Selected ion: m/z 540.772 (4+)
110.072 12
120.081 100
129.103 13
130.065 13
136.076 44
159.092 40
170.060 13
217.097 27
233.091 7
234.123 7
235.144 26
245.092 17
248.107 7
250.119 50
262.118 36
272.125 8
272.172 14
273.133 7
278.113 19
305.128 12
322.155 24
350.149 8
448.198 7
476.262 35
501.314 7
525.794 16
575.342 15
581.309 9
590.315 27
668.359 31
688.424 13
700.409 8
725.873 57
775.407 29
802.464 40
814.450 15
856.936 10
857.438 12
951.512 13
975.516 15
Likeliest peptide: FNWYVDGVEVHNAQTKPR (prob. 99%)
Molecular formula: C98H142N28O28; Intensity explained: 68%; Observed mass: 2159.059 Da; Order not fixed by the main ion series: F1-N2, G7-V8, A13-Q14, T15-K16, P17-R18
Interpreted peaks: 110.072 = Imm-H | 120.081 = Imm-F | 136.076 = Imm-Y | 159.092 = Imm-W | 234.123 = a2 | 245.092 = b2-NH3 | 262.118 = b2 | 272.125 = int(VDG) | 272.172 = y2 | 322.155 = int(WY-CO) | 350.149 = int(WY) | 448.198 = b3 | 476.262 = y8²⁺ | 501.314 = y4 | 525.794 = y9²⁺ | 581.309 = y10-H2O²⁺ | 590.315 = y10²⁺ | 668.359 = y12²⁺ | 700.409 = y6 | 725.873 = y13²⁺ | 775.407 = y14²⁺ | 814.450 = y7 | 856.936 = y15²⁺ | 857.438 = y15²⁺+i | 951.512 = y8

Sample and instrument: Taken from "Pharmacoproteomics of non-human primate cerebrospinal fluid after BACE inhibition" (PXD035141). Origin (species): Macaca mulatta. Sample conditions: material: cerebrospinal fluid. The protein sample was treated with trypsin for digestion. The fragmentation method was HCD, and the measurements were made on Q Exactive.